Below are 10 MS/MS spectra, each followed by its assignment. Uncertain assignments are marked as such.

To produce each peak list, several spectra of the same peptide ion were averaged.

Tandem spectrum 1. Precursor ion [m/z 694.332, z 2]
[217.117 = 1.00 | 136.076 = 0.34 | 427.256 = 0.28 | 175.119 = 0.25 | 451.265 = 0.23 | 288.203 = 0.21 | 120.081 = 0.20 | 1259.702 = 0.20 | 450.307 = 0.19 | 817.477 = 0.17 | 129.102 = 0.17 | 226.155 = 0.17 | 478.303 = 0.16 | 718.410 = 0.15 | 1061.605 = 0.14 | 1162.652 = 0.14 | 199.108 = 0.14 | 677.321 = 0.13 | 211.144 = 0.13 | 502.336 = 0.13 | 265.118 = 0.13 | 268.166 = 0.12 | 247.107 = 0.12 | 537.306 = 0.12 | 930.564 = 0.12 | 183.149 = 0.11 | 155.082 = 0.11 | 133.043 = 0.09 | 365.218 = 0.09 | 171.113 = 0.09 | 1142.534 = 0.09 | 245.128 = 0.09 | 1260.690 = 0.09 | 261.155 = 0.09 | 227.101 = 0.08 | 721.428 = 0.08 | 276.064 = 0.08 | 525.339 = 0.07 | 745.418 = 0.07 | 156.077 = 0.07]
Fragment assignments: 129.102 = y_1-H2O; 133.043 = immonium C(cam); 136.076 = immonium Y; 261.155 = y_2; 265.118 = a_2; 537.306 = y_4; 721.428 = y_6
Putative peptide: EYC[+57.0215]DVAIYLNK
Confidence: probable
Mods: carbamidomethylation on C3

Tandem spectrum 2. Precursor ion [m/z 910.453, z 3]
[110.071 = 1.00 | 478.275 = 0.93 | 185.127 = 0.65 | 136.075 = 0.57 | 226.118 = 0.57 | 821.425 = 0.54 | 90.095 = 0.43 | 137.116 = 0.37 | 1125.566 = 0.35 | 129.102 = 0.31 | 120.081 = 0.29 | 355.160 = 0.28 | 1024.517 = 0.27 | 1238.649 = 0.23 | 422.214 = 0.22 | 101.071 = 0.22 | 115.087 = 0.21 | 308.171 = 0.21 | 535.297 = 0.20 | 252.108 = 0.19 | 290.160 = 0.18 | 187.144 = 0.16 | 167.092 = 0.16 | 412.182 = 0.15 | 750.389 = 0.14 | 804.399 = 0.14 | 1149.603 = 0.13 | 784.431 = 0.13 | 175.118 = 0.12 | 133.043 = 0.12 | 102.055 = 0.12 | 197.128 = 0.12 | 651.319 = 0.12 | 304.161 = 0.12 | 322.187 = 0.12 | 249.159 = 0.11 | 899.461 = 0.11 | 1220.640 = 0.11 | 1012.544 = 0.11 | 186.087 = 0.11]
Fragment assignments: 101.071 = immonium Q; 102.055 = immonium E; 110.071 = immonium H; 120.081 = immonium F; 133.043 = immonium C(cam); 185.127 = y_1; 226.118 = internal PQ; 252.108 = internal HN; 290.160 = b_3-H2O; 308.171 = b_3; 322.187 = y_2; 355.160 = internal PQE; 412.182 = internal PQEG; 422.214 = b_4; 478.275 = y_4; 535.297 = b_5; 750.389 = b_7; 804.399 = b_8-NH3; 821.425 = b_8; 1024.517 = y_9; 1125.566 = y_10; 1220.640 = y_11-H2O; 1238.649 = y_11
Putative peptide: GIHNLSQAPQEGC[+57.0215]VLTIGNFDGVHR[+10.0083]
Confidence: probable
Mods: carbamidomethylation on C13 and a heavy SILAC label on R25
Species: Escherichia coli

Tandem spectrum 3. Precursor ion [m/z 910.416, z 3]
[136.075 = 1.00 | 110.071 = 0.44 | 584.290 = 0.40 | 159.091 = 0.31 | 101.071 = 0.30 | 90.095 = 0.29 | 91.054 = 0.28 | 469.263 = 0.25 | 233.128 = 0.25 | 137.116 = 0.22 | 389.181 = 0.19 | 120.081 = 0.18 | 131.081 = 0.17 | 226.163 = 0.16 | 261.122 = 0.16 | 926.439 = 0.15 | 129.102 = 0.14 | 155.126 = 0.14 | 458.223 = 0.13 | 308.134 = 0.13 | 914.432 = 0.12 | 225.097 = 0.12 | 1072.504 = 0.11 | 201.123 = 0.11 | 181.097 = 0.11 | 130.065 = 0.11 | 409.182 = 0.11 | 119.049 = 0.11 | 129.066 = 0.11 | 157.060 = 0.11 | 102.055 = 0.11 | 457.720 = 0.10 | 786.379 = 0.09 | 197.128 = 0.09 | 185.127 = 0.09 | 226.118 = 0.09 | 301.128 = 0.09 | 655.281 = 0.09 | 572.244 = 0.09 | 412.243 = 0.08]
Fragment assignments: 101.071 = immonium Q; 110.071 = y_2++; 131.081 = a_2; 136.075 = immonium Y; 159.091 = immonium W; 201.123 = y_2-H2O; 409.182 = internal PSSH; 572.244 = internal PSSHY; 584.290 = b_11-H2O++; 926.439 = b_9-H2O; 1072.504 = b_10
Putative peptide: SAPSSHYTLQLSSSSNYDNLN[+0.9840]GWAK[+0.9840]
Confidence: possible
Alternative assignments: SAPSSHYTLQLSSSSN[+0.9840]YDNLNGWAK[+0.9840] (unlikely); SAPSSHYTLQLSSSSNYDN[+0.9840]LNGWAK[+0.9840] (unlikely)
Same sequence; the site is what is uncertain.

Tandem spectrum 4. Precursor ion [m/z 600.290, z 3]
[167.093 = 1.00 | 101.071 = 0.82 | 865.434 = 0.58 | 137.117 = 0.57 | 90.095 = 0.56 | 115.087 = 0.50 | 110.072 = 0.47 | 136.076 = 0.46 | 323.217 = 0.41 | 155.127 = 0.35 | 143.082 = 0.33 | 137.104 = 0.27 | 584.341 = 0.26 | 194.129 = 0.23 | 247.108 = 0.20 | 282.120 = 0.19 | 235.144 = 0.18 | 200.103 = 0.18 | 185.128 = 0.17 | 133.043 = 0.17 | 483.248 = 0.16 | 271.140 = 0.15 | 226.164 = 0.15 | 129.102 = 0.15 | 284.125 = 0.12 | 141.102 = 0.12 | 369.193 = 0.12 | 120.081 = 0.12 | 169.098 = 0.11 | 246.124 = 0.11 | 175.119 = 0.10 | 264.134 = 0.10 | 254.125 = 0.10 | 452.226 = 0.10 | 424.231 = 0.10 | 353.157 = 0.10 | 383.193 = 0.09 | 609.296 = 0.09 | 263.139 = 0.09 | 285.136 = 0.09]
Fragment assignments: 101.071 = immonium Q; 110.072 = immonium H; 115.087 = a_2; 129.102 = y_1-H2O; 133.043 = immonium C(cam); 136.076 = immonium Y; 143.082 = b_2; 271.140 = b_3
Putative peptide: AAQYVASH[+57.0215]PGE[+57.0215]VC[+57.0215]PAK
Confidence: possible

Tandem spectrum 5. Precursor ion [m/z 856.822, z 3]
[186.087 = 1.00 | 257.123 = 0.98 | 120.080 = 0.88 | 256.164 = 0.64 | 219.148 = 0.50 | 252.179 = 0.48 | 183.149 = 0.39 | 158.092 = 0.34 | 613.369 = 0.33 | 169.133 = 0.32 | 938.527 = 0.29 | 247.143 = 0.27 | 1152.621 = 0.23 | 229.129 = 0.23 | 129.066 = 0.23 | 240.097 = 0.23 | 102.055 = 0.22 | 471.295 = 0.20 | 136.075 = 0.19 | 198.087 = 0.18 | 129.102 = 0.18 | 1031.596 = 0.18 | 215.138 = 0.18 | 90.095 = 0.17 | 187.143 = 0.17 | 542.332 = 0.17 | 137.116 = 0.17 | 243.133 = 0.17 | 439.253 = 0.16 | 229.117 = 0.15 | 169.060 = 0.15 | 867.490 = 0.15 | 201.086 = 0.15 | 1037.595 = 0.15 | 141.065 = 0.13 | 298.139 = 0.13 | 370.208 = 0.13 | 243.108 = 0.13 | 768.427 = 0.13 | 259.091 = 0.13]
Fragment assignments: 102.055 = immonium E; 120.080 = immonium F; 137.116 = y_1-H2O; 158.092 = a_2; 169.060 = b_2-NH3; 186.087 = b_2; 201.086 = internal AE; 215.138 = internal EI-CO; 229.117 = internal VE; 229.129 = a_3; 240.097 = b_3-NH3; 243.108 = internal QN; 243.133 = internal EI; 252.179 = y_2; 256.164 = internal AAL; 257.123 = b_3; 259.091 = internal EE; 370.208 = b_4; 439.253 = internal PVEI; 471.295 = internal PILF; 542.332 = internal PILFA; 613.369 = internal PILFAA; 1031.596 = y_9
Putative peptide: NAALPILFAALLAEEPVEIQNVPK[+8.0142]
Confidence: probable
Mods: a heavy SILAC label on K24
Species: Escherichia coli

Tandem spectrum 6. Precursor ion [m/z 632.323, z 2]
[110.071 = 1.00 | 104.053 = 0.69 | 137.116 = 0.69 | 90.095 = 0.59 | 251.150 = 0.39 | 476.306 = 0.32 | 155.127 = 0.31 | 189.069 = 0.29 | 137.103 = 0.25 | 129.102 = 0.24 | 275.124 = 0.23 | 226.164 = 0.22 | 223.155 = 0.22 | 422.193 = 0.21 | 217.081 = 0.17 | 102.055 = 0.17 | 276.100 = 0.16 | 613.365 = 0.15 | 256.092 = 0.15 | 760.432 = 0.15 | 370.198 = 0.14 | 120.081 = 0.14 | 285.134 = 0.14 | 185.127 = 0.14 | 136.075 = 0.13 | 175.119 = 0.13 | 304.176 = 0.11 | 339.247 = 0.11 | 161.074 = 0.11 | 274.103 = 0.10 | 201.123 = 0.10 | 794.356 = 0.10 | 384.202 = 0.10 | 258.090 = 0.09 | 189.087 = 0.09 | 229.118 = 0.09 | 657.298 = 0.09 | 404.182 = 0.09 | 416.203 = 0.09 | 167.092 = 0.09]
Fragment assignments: 102.055 = immonium E; 104.053 = immonium M; 110.071 = immonium H; 120.081 = immonium F; 137.116 = y_1-H2O; 155.127 = y_1; 161.074 = a_2; 185.127 = internal LA; 189.069 = b_2; 189.087 = internal SE-CO; 201.123 = internal EV-CO; 217.081 = internal SE; 223.155 = internal HL-CO; 226.164 = y_2; 229.118 = internal EV; 251.150 = internal HL; 256.092 = internal GSE-H2O; 258.090 = b_3-H2O; 274.103 = internal GSE; 275.124 = internal HH; 276.100 = b_3; 285.134 = internal FH; 339.247 = y_3; 384.202 = internal VFH; 422.193 = internal FHH; 476.306 = y_4; 613.365 = y_5; 760.432 = y_6
Putative peptide: MGSEVFHHLAK[+8.0142]
Confidence: confident
Mods: a heavy SILAC label on K11
Species: Escherichia coli

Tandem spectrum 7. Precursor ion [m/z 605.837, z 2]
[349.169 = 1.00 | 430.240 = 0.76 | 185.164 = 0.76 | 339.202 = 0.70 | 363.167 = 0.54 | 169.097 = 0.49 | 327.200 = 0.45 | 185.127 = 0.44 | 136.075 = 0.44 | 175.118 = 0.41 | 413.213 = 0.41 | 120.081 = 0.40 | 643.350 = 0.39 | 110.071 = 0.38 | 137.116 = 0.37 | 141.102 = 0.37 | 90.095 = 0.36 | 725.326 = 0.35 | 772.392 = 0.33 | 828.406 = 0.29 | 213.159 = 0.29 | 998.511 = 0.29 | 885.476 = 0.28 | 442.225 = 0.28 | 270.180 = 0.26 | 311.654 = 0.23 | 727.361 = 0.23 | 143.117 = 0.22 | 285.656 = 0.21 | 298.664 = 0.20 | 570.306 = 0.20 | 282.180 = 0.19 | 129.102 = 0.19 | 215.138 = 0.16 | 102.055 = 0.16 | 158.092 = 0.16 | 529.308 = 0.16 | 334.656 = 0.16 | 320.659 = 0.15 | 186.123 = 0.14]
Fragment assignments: 185.127 = y_1; 185.164 = a_2; 213.159 = b_2; 270.180 = b_3; 327.200 = y_3; 442.225 = y_4; 727.361 = y_7; 828.406 = y_8; 998.511 = y_10
Putative peptide: LVGLTGIDDAAR[+10.0083]
Confidence: confident
Mods: a heavy SILAC label on R12
Species: Escherichia coli

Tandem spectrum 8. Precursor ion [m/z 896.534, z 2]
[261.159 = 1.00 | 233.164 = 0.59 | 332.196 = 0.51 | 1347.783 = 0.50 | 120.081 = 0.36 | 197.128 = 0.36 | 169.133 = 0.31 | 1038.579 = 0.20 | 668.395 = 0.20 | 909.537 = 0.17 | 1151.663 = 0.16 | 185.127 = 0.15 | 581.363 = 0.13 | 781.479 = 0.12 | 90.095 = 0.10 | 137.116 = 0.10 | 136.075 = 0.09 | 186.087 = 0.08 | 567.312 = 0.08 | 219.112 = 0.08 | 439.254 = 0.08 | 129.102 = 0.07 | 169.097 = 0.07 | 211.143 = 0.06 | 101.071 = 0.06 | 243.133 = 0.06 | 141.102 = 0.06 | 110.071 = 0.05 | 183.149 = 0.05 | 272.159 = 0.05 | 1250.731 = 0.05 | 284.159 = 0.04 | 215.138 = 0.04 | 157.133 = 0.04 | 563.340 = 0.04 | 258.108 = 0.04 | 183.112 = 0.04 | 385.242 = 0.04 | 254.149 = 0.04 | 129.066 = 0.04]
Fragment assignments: 101.071 = immonium Q; 120.081 = immonium F; 169.133 = internal PV-CO; 183.149 = internal LP-CO; 185.127 = y_1; 197.128 = internal PV; 211.143 = internal LP; 215.138 = internal IE-CO; 219.112 = internal FA; 233.164 = a_2; 243.133 = internal IE; 254.149 = y_2-H2O; 258.108 = internal EQ; 261.159 = b_2; 272.159 = y_2; 284.159 = internal SPV; 332.196 = b_3; 385.242 = y_3; 439.254 = internal PVIE; 567.312 = internal PVIEQ; 581.363 = y_5; 668.395 = y_6; 781.479 = y_7; 909.537 = y_8; 1038.579 = y_9; 1151.663 = y_10; 1250.731 = y_11; 1347.783 = y_12
Putative peptide: IFALPVIEQISPVLSR[+10.0083]
Confidence: confident
Mods: a heavy SILAC label on R16
Species: Escherichia coli

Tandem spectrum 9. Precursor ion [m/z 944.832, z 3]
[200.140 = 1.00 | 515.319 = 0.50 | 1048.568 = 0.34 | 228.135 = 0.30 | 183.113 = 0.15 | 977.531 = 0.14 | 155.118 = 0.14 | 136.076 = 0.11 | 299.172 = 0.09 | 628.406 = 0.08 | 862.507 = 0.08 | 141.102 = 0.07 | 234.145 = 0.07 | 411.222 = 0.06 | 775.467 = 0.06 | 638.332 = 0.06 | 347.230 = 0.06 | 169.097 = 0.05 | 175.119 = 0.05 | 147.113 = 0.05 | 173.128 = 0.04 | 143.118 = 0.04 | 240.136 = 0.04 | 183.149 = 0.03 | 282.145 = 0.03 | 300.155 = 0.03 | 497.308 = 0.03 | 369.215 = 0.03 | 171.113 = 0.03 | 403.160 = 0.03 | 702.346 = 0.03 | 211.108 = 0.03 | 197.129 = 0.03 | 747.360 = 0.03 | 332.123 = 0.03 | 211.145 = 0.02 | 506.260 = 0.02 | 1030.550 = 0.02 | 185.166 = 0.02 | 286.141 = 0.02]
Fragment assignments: 147.113 = y_1; 234.145 = y_2; 286.141 = b_3; 299.172 = internal NIA; 300.155 = internal IAD; 347.230 = y_3; 369.215 = internal PALS; 497.308 = y_5-H2O; 515.319 = y_5; 628.406 = y_6; 775.467 = y_7; 862.507 = y_8; 977.531 = y_9; 1030.550 = y_10-H2O; 1048.568 = y_10
Putative peptide: PSTC[+57.0215]NTVETLLVNKNIADSFLPALSK
Confidence: probable
Mods: carbamidomethylation on C4
Species: Escherichia coli

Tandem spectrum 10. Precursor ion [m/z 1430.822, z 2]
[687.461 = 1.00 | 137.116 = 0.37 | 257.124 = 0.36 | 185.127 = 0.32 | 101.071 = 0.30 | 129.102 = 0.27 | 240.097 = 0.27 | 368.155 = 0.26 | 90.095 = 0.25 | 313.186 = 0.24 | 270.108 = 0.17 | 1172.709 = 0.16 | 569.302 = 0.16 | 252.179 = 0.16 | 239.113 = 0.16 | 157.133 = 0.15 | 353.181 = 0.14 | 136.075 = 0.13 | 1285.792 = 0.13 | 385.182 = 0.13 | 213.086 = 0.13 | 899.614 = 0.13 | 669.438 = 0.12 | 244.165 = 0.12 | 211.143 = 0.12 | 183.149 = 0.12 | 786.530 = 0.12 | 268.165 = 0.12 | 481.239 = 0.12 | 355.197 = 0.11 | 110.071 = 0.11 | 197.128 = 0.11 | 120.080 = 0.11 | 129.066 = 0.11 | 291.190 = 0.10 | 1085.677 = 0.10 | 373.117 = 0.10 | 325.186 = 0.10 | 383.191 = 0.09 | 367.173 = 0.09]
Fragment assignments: 101.071 = immonium Q; 157.133 = a_2; 185.127 = b_2; 291.190 = internal PGK[+8.0142]; 313.186 = b_3; 325.186 = internal NPL; 385.182 = internal QQQ; 569.302 = b_5; 687.461 = y_6; 786.530 = y_7; 899.614 = y_8; 1085.677 = y_10; 1172.709 = y_11; 1285.792 = y_12
Putative peptide: AIQQQIENPLAQQILSGELVPGK[+8.0142]VIR[+10.0083]
Confidence: probable
Mods: a heavy SILAC label on K23 and a heavy SILAC label on R26
Species: Escherichia coli

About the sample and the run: organism=Escherichia coli. Spectra were acquired by HCD fragmentation.